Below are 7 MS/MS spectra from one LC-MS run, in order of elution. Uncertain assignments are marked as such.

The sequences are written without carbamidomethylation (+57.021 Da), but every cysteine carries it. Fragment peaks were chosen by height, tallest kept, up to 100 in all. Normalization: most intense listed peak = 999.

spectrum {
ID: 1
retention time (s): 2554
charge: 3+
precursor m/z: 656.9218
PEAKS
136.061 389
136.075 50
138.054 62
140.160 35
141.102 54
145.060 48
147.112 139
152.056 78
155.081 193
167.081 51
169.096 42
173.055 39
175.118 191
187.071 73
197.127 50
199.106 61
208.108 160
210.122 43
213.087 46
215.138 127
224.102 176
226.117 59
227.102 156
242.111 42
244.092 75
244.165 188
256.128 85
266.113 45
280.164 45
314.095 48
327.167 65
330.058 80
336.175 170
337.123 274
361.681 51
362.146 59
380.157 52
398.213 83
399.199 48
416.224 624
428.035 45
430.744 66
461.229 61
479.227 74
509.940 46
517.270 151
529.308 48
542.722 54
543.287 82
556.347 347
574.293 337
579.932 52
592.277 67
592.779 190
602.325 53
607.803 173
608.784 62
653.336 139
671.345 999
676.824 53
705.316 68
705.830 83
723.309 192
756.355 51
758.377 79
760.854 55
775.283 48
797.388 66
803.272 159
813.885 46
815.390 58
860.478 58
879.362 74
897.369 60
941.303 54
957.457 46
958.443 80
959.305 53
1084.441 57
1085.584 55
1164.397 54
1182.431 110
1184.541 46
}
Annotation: 175.12 (y1); 416.22 (y4); 517.27 (y5); 574.29 (y6); 671.35 (y7); 336.18 (y7²⁺); 758.38 (y8); 145.06 (b2); 723.31 (b7); 398.21 (y4-H2O); 399.20 (y4-NH3); 653.34 (y7-H2O); 797.39 (y9-H2O); 224.10 (internal-PGS-H2O); 242.11 (internal-PGS); 256.13 (internal-PGT); 136.08 (imm. Y)
Peptide call: SGDRSGYS(+79.97)S(+79.97)PGSPGTPGSR 0.40 / SGDRSGY(+79.97)SS(+79.97)PGSPGTPGSR 0.15 / SGDRS(+79.97)GYSS(+79.97)PGSPGTPGSR 0.15 / SGDRSGYSS(+79.97)PGS(+79.97)PGTPGSR 0.10
These differ only in where the modification sits.

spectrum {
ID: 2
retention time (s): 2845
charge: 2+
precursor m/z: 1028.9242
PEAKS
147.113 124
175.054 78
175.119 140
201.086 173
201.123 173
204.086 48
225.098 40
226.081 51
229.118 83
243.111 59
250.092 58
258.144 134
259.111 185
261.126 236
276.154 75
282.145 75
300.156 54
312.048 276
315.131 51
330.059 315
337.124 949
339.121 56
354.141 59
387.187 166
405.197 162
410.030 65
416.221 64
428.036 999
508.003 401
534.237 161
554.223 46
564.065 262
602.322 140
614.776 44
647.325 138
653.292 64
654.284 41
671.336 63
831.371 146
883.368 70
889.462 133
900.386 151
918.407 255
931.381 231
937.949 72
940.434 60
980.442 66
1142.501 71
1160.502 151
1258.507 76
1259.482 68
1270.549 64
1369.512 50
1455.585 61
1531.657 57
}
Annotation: 147.11 (y1); 276.15 (y2); 405.20 (y3); 534.24 (y4); 647.33 (y5); 229.12 (b2); 300.16 (b3); 258.14 (y2-H2O); 387.19 (y3-H2O); 831.37 (y7-H3PO4); 918.41 (y8-H3PO4); 1160.50 (y10-H3PO4); 1369.51 (y11-NH3); 282.15 (b3-H2O); 653.29 (b6-H2O); 201.12 (a2); 315.13 (internal-AEN)
Peptide call: EVAENQQNQSS(+79.97)DLEEEK 0.80 / EVAENQQNQS(+79.97)SDLEEEK 0.15
These differ only in where the modification sits.

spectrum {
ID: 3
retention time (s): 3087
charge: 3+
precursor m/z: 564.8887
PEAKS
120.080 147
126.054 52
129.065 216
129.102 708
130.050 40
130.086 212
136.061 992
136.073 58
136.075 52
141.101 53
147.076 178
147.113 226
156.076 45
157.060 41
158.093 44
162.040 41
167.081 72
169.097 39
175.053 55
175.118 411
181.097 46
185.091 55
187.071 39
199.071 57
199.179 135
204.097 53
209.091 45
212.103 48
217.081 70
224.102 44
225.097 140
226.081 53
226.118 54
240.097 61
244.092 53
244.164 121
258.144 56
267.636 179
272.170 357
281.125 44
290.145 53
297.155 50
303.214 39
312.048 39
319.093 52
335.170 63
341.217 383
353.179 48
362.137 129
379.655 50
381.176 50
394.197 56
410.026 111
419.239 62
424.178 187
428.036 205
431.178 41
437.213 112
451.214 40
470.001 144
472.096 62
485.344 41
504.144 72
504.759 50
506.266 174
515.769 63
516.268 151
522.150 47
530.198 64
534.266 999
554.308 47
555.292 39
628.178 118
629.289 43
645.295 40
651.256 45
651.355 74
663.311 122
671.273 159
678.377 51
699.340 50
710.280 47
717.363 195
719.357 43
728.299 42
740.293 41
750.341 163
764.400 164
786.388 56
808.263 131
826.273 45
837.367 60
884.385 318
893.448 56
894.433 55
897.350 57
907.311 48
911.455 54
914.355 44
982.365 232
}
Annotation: 175.12 (y1); 290.15 (y2); 437.21 (y3); 534.27 (y4); 267.64 (y4²⁺); 663.31 (y5); 750.34 (y6); 837.37 (y7); 158.09 (y1-NH3); 645.30 (y5-H2O); 671.27 (b7-H3PO4); 379.66 (b8-H3PO4²⁺); 120.08 (imm. F)
Peptide call: ERSDS(+79.97)GGSSSEPFDR 0.40 / ERS(+79.97)DSGGSSSEPFDR 0.35 / ERSDSGGS(+79.97)SSEPFDR 0.20
These differ only in where the modification sits.

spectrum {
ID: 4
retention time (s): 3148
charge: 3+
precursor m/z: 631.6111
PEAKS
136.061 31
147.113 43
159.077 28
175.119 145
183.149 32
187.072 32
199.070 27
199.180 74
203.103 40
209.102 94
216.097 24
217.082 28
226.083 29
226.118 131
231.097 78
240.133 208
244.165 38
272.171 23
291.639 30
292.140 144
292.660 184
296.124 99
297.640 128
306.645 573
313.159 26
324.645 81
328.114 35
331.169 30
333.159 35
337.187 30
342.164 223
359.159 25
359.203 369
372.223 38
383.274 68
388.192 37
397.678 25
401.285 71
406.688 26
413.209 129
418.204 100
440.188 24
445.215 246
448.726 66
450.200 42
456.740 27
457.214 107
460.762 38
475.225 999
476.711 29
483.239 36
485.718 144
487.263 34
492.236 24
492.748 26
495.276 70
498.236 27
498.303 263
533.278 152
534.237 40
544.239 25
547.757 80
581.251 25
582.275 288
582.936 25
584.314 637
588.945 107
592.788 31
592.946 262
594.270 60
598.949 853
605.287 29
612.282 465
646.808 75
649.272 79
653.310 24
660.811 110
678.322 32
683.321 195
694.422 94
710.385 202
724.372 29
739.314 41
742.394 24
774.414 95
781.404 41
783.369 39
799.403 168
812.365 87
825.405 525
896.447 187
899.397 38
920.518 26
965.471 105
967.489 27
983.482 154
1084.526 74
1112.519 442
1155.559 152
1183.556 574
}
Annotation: 175.12 (y1); 383.27 (b3); 498.30 (b4); 710.39 (b6); 825.41 (b7); 413.21 (b7²⁺); 896.45 (b8); 448.73 (b8²⁺); 983.48 (b9); 492.24 (b9²⁺); 1112.52 (b10); 1183.56 (b11); 660.81 (b12²⁺); 331.17 (y3-H3PO4); 418.20 (y4-H3PO4); 475.23 (y5-H3PO4); 612.28 (y6-H3PO4); 306.65 (y6-H3PO4²⁺); 683.32 (y7-H3PO4); 342.16 (y7-H3PO4²⁺); 812.37 (y8-H3PO4); 406.69 (y8-H3PO4²⁺); 899.40 (y9-H3PO4); 450.20 (y9-H3PO4²⁺); 485.72 (y10-H3PO4²⁺); 649.27 (y13-H3PO4²⁺); 965.47 (b9-H2O); 483.24 (b9-H2O²⁺); 547.76 (b10-H2O²⁺); 199.18 (a2); 1084.53 (a10); 1155.56 (a11); 598.95 (parent-H3PO4³⁺); 159.08 (internal-AS); 187.07 (internal-DA); 199.07 (internal-SE-H2O); 209.10 (internal-AH); 217.08 (internal-SE); 328.11 (internal-DPD); 359.16 (internal-ASEA)
Peptide call: LLRDPDDASEAHGSSS(+79.97)R 0.40 / LLRDPDDASEAHGSS(+79.97)SR 0.30 / LLRDPDDASEAHGS(+79.97)SSR 0.25
These differ only in where the modification sits.

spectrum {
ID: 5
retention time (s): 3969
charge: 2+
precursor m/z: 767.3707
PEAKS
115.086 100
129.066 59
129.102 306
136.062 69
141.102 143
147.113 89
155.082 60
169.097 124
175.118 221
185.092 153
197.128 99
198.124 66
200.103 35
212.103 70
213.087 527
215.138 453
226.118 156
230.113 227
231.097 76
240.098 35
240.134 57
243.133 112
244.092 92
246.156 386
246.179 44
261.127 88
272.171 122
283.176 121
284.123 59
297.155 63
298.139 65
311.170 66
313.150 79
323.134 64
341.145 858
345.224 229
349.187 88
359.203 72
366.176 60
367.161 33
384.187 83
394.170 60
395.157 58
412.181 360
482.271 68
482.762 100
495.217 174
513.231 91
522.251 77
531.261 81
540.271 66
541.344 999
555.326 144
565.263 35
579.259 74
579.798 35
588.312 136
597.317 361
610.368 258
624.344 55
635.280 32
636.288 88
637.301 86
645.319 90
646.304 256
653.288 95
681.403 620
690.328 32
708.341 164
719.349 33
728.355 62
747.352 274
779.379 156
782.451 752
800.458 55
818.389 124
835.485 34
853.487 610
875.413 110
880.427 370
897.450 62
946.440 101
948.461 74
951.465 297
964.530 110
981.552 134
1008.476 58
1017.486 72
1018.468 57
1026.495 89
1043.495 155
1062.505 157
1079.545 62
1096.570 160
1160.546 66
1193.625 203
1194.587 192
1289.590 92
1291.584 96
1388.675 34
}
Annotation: 175.12 (y1); 246.16 (y2); 345.22 (y3); 541.34 (y5); 708.34 (y6); 779.38 (y7); 880.43 (y8); 951.47 (y9); 540.27 (y10²⁺); 646.30 (y12²⁺); 243.13 (b2); 610.37 (y6-H3PO4); 690.33 (y6-H2O); 681.40 (y7-H3PO4); 782.45 (y8-H3PO4); 853.49 (y9-H3PO4); 981.55 (y10-H3PO4); 1062.51 (y10-NH3); 531.26 (y10-H2O²⁺); 1096.57 (y11-H3PO4); 1193.63 (y12-H3PO4); 597.32 (y12-H3PO4²⁺); 637.30 (y12-H2O²⁺); 565.26 (b5-H2O); 215.14 (a2); 185.09 (internal-PD-CO); 197.13 (internal-PV); 200.10 (internal-QA); 213.09 (internal-PD); 244.09 (internal-DQ); 341.15 (internal-PDQ); 412.18 (internal-PDQA); 513.23 (internal-PDQAT)
Peptide call: ELPDQATAS(+79.97)PVVAR 0.99
Share of listed intensity explained: 61%

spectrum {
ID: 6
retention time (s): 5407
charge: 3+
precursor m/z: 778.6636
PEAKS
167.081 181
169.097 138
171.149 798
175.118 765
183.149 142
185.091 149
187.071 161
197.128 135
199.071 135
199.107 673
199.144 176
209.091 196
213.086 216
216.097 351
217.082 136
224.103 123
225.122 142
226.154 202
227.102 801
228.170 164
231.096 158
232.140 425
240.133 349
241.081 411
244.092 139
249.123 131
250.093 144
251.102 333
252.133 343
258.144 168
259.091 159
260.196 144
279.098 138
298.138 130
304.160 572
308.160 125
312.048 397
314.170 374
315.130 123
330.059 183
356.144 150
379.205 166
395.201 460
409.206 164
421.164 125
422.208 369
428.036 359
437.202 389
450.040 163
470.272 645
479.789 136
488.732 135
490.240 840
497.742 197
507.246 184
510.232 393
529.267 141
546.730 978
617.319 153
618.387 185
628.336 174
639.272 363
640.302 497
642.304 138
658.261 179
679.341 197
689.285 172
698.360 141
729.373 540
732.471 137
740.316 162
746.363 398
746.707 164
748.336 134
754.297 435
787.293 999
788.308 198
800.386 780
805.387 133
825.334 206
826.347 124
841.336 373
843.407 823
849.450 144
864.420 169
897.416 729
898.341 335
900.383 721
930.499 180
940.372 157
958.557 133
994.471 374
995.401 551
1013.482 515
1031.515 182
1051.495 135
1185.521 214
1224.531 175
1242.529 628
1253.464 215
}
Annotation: 175.12 (y1); 490.24 (y4); 841.34 (y7); 421.16 (y7²⁺); 898.34 (y8); 995.40 (y9); 546.73 (y10²⁺); 356.14 (b3); 658.26 (b6); 787.29 (b7); 900.38 (b8); 1013.48 (b9); 507.25 (b9²⁺); 1185.52 (b11); 1242.53 (b12); 800.39 (y8-H3PO4); 897.42 (y9-H3PO4); 994.47 (y10-H3PO4); 497.74 (y10-H3PO4²⁺); 1051.50 (y11-H3PO4); 213.09 (b4-H2O²⁺); 1224.53 (b12-H2O); 252.13 (internal-GPP)
Peptide call: HMSSSQELLGDGPPGPSS(+79.97)PMSR 0.80 / HMSSSQELLGDGPPGPS(+79.97)SPMSR 0.10
These differ only in where the modification sits.

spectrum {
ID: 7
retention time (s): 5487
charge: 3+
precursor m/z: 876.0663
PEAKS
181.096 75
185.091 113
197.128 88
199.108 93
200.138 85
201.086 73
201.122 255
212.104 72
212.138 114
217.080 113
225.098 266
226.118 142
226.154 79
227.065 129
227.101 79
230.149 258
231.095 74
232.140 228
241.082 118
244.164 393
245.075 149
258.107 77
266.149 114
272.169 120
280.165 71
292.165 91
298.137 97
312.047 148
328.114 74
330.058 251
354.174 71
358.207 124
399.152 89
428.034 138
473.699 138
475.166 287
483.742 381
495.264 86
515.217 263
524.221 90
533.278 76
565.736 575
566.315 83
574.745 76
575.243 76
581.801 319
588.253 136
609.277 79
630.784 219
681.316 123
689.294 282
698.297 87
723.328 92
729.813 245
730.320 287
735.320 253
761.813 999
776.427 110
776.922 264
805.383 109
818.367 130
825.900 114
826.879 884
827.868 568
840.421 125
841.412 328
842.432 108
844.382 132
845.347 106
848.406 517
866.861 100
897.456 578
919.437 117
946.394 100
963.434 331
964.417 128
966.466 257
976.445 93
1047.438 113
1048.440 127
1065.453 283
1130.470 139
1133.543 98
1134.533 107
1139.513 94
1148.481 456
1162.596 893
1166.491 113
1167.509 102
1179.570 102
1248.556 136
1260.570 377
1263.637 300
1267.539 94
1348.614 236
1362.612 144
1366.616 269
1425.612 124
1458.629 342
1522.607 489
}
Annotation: 244.16 (y2); 358.21 (y3); 495.26 (y4); 566.32 (y5); 897.46 (y8); 1260.57 (y11); 630.78 (y11²⁺); 681.32 (y12²⁺); 225.10 (b2); 689.29 (b6); 964.42 (b9); 1065.45 (b10); 1166.49 (b11); 1366.62 (b13); 226.15 (y2-H2O); 966.47 (y9-H3PO4); 483.74 (y9-H3PO4²⁺); 533.28 (y10-H3PO4²⁺); 1162.60 (y11-H3PO4); 581.80 (y11-H3PO4²⁺); 1263.64 (y12-H3PO4); 845.35 (b8-H2O); 946.39 (b9-H2O); 473.70 (b9-H2O²⁺); 1047.44 (b10-H2O); 524.22 (b10-H2O²⁺); 1148.48 (b11-H2O); 574.75 (b11-H2O²⁺); 1348.61 (b13-H2O); 723.33 (b14-H2O²⁺); 575.24 (b11-H2O²⁺ isotope); 1048.44 (b10-H2O isotope)
Peptide call: HSSETFSSTTTVTPVS(+79.97)PSFAHNPK 0.99
Share of listed intensity explained: 36%

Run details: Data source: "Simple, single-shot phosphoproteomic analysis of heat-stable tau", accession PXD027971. Organisms in this study: Macaca mulatta and Rattus norvegicus. Conditions of this sample: material: dorsolateral prefrontal cortex; time: 25.3 years of age; age group: aged; extract: heat-stable fraction, TiO2 phosphopeptide enrichment. Peptides were produced with trypsin as the protease. Measured on Q Exactive.